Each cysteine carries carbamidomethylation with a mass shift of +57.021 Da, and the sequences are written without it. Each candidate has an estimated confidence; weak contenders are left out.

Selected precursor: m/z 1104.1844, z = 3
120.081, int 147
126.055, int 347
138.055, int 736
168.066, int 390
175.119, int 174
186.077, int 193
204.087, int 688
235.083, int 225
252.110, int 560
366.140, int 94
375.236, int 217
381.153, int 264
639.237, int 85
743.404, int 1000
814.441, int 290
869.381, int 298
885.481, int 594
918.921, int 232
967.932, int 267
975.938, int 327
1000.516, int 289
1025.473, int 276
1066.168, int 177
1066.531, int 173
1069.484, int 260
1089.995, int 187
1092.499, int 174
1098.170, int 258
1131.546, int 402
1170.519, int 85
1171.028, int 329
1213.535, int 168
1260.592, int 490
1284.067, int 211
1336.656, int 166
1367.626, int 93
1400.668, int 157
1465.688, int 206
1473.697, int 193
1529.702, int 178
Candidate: NHEEEMNALRGQVGGDVNVEMDAAPGVDLSR selected as M+1, 0.90
Mods: none | Elemental formula: C134H217N43O51S2 | Monoisotopic mass: 3308.5150 Da | Backbone bonds with an ion: 15 of 30 | Protein match: Keratin, type I cytoskeletal 14 (KRT14, P02533) | Species: Homo sapiens | Precursor neutral mass: 3309.531 Da (M+1 peak) | Order not fixed by the main ion series: N1-H2, M6-D16, P25-D28, L29-S30
Assigned peaks:
m/z 175.119: y(1)
m/z 375.236: y(3)
m/z 743.404: y(7)
m/z 814.441: y(8)
m/z 885.481: y(9)
m/z 1000.516: y(10)
m/z 1131.546: y(11)
m/z 1260.592: y(12)
m/z 1473.697: y(14)
m/z 1400.668: y(27)++
m/z 1529.702: y(29)++
m/z 252.110: b(2)
m/z 381.153: b(3)
m/z 639.237: b(5)
m/z 869.381: b(16)++
m/z 918.921: b(17)++
m/z 975.938: b(18)++
m/z 1025.473: b(19)++
m/z 1089.995: b(20)++
m/z 1284.067: b(24)++
m/z 235.083: b(2)-NH3
m/z 1098.170: p-NH3+++

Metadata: The sample is from Homo sapiens. The sample: material: stimulated saliva; extract: LysC and trypsin digest; method: nano-LC C18 reversed phase, Q Exactive HF, top12 DDA HCD. Digestion enzyme: trypsin. For these spectra the fragmentation method was HCD.